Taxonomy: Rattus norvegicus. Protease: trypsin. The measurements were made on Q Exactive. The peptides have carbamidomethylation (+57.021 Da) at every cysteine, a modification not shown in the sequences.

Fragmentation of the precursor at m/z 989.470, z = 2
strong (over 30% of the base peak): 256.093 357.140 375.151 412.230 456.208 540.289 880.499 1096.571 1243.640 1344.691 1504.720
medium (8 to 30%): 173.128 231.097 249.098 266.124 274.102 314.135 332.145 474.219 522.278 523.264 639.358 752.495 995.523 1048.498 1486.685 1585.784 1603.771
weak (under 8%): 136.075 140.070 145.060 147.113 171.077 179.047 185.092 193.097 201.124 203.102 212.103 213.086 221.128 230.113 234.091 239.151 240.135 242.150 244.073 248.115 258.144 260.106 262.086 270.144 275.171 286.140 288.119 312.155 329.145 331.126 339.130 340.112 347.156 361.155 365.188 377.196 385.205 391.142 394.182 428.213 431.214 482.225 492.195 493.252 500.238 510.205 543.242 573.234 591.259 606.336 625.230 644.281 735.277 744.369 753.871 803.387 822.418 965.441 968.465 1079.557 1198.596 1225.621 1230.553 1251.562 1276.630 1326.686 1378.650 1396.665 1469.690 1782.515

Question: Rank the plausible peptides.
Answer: [Carbamyl]-TETVCTFTDGALVQHQK - 0.90

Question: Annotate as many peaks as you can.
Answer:
147.113 y1 +K
275.171 y2 +Q
412.230 y3 +H
540.289 y4 +Q
639.358 y5 +V
880.499 y8 +GAL
995.523 y9 +D
1096.571 y10 +T
1243.640 y11 +F
1344.691 y12 +T
1504.720 y13 +C
145.060 b1 +[Carbamyl]-T
274.102 b2 +E
375.151 b3 +T
474.219 b4 +V
258.144 y2-17
522.278 y4-18
523.264 y4-17
1079.557 y10-17
1225.621 y11-18
1326.686 y12-18
1585.784 y14-18
256.093 b2-18
357.140 b3-18
456.208 b4-18
347.156 a3
173.128 internal TV-28
201.124 internal TV
203.102 internal ET-28
213.086 internal ET-18
231.097 internal ET
234.091 internal CT-28
242.150 internal GAL
244.073 internal CT-18
260.106 internal VC
262.086 internal CT
266.124 internal QH
361.155 internal TVC
394.182 internal QHQ
493.252 internal VQHQ
510.205 internal CTFT

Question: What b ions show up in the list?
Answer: b1, b2, b3 and b4.